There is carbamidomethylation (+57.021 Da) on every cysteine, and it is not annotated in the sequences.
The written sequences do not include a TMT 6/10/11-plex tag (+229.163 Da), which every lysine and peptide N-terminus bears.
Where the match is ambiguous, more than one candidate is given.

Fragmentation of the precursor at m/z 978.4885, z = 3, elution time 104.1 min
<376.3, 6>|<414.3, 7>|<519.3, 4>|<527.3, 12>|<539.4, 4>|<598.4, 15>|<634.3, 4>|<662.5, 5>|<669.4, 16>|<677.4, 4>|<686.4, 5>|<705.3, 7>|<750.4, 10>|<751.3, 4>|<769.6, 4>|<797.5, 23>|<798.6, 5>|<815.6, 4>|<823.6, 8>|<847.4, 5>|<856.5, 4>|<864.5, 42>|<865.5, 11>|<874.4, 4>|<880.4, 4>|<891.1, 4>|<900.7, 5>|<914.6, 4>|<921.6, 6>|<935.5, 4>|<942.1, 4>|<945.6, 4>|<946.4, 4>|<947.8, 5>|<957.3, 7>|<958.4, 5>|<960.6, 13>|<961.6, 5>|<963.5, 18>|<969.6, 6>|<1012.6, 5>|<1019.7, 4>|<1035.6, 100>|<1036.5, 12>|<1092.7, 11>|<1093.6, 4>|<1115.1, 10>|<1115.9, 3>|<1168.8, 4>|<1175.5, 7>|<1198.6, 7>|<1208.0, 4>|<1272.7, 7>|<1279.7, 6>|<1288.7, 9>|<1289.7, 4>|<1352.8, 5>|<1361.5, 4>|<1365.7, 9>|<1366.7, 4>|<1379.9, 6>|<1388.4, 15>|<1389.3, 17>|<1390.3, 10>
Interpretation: CES[+27.9949]APGCGVWQRPVIDNPNYK
Chance of being right: 90%
Chemical formula: C122[13C]8H199N33[15N]2O38S2; Error: +2.4 ppm; Backbone bonds with an ion: 12 of 20; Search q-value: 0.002; Neutral mass: 2932.444 Da; Residues the ladder does not order: P5-V9, Q11-R12, P13-V14, I15-D16, P18-N19
Peak labels: 376.3 y1, 519.3 b2, 539.4 y2, 634.3 b3, 705.3 b4, 750.4 y4, 751.3 y4 iso1, 823.6 b12^2, 847.4 y5-NH3, 864.5 y5, 865.5 y5 iso1, 921.6 b14^2, 1035.6 b16^2, 1092.7 b17^2 or y7, 1115.1 y17^2, 1175.5 b9, 1272.7 y20^2, 1279.7 b20^2, 1288.7 y9, 1289.7 y9 iso1, 1361.5 b10

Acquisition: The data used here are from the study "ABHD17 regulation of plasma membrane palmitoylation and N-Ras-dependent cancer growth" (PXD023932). Species: Homo sapiens. enzyme=trypsin. Fragmentation used: CID. Expect fragment mass errors of up to 0.5 m/z.